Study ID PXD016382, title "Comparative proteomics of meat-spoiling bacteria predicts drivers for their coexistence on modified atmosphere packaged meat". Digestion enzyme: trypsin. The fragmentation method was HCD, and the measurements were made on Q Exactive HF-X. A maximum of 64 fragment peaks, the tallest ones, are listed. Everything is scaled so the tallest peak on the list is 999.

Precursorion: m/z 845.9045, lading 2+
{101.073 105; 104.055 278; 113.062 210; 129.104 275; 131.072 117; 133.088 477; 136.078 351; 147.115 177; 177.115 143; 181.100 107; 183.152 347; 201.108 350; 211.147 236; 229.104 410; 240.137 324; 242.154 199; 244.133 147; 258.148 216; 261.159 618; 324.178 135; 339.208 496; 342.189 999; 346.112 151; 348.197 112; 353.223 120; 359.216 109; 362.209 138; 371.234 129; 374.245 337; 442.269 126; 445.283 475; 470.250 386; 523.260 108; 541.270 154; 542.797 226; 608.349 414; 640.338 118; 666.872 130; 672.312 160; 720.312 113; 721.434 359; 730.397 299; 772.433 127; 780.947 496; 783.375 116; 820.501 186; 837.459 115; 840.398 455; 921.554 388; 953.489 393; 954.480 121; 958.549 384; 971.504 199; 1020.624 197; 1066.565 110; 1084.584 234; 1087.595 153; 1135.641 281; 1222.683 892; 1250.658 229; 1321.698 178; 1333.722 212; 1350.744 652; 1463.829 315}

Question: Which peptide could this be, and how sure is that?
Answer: ESM[+15.9949]FNIIGPYFDGGK
Est. probability: 99%

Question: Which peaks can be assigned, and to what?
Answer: y1 +K = 147.115, y3 +GG = 261.159, y5 +FD = 523.260, y7 +PY = 783.375, y8 +G = 840.398, y9 +I = 953.489, y10 +I = 1066.565, y1-H2O = 129.104, y3-NH3 = 244.133, b3-H2O = 346.112, b6-H2O = 720.312, imm M = 104.055, imm Y = 136.078

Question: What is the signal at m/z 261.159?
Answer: m/z 261.159, ion y3, the last 3 residues (GGK), charge 1+.

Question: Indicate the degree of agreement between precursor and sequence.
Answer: Error +13.9 ppm vs. calculated m/z 845.8927.

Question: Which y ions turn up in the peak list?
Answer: y1, y3, y5, y7, y8, y9 and y10.

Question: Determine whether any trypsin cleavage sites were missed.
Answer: No missed sites.